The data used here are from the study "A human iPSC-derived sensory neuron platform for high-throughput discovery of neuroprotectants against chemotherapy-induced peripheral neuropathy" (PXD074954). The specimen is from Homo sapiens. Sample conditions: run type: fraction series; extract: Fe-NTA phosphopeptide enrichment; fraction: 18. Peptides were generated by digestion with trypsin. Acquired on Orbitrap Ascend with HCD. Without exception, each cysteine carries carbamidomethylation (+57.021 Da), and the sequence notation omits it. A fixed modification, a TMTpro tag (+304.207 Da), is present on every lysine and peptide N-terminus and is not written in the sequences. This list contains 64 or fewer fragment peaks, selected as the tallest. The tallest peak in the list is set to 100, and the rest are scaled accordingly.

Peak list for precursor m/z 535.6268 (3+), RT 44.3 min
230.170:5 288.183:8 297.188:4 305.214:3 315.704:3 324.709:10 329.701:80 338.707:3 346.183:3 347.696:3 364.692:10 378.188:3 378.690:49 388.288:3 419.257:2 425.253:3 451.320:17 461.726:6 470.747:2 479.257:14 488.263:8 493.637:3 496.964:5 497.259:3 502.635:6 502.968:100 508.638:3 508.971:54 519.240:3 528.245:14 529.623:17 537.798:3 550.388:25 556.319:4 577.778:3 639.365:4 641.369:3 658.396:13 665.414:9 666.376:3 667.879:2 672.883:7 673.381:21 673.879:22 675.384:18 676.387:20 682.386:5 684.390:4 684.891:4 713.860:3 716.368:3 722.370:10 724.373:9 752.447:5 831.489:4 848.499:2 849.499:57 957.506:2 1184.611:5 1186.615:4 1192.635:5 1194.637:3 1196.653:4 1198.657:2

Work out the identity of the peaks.
288.18 = b2++, 305.21 = whole tag, 329.70 = b3-H3PO4++, 378.69 = b3++, 419.26 = b1, 425.25 = y5++, 451.32 = y1, 461.73 = b5-H2O++, 479.26 = b6-H3PO4++, 502.97 = prec-H3PO4+++, 519.24 = b6-H2O++, 528.25 = b6++, 529.62 = prec-H2O+++, 550.39 = y2, 577.78 = b7++, 658.40 = b3-H3PO4, 665.41 = y3, 752.45 = y4, 831.49 = y5-H2O, 849.50 = y5, 957.51 = b6-H3PO4, 1186.62 = y7

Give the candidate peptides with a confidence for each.
NRT(+79.97)PSDVK
Confidence: very high

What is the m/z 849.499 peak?
The annotation at m/z 849.499 is y5, which stands for the last 5 residues (PSDVK), charge 1+.

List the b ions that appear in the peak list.
b1, b2, b3, b6 and b7.